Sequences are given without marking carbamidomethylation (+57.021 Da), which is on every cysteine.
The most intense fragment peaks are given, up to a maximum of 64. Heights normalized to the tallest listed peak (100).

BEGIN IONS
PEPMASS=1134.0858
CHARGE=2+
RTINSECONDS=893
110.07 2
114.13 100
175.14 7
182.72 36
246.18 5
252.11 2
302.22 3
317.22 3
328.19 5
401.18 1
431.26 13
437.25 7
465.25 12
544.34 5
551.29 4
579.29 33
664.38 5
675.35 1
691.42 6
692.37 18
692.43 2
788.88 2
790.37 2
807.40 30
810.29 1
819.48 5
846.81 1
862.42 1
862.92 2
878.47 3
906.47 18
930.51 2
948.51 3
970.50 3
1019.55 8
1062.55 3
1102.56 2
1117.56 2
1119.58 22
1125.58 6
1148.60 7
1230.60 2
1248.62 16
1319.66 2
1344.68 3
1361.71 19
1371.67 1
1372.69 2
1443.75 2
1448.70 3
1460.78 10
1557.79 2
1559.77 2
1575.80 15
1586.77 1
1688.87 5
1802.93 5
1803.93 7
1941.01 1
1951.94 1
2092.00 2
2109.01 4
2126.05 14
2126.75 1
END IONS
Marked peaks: 175.14 [y1 +K[Dimethyl]], 246.18 [y2 +A], 317.22 [y3 +A], 431.26 [y4 +N], 544.34 [y5 +I], 691.42 [y6 +F], 819.48 [y7 +Q], 948.51 [y8 +E], 1062.55 [y9 +N], 1119.58 [y10 +G], 1248.62 [y11 +E], 1361.71 [y12 +L], 1460.78 [y13 +V], 1575.80 [y14 +D], 1688.87 [y15 +I], 1802.93 [y16 +N], 970.50 [y17(2+) +H], 2126.05 [y19 +GE], 328.19 [b3 +[Dimethyl]-LGE], 465.25 [b4 +H], 579.29 [b5 +N], 692.37 [b6 +I], 807.40 [b7 +D], 906.47 [b8 +V], 1019.55 [b9 +L], 1148.60 [b10 +E], 1319.66 [b12 +GN], 1448.70 [b13 +E], 788.88 [b14(2+) +Q], 862.42 [b15(2+) +F], 930.51 [y8-H2O], 1102.56 [y10-NH3], 551.29 [y10-H2O(2+)], 1344.68 [y12-NH3], 1443.75 [y13-NH3], 1557.79 [y14-H2O], 2109.01 [y19-NH3], 675.35 [b6-NH3], 790.37 [b7-NH3], 114.13 [a1], 437.25 [a4], 664.38 [a6], 878.47 [a8], 1125.58 [precursor-NH3(2+)], 252.11 [int. HN], 110.07 [imm H], 862.92 [b15(2+) isotope], 1803.93 [y16 isotope]
Assignment: [Dimethyl]-LGEHNIDVLEGNEQFINAAK[Dimethyl]
Reliability: 90%
Modifications: dimethylation on the N-terminus and dimethylation on K20; Error: -1.0 ppm; Intensity explained: 88%; Measured neutral mass: 2266.157 Da; Order not shown by the fragments: G2-E3

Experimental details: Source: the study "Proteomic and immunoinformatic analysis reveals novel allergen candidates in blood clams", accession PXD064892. Lyophilized clam soft tissue; 2D gel spots excised, Coomassie stained, in-gel trypsin digested, C18 StageTip desalted; nanoLC (EASY-nLC 1000, C18) coupled to Q Exactive HF MS/MS. In-solution S-Trap digests run on Orbitrap Exploris 240. Enzymatic digestion was performed using trypsin. Instrument of acquisition: Orbitrap Exploris 240.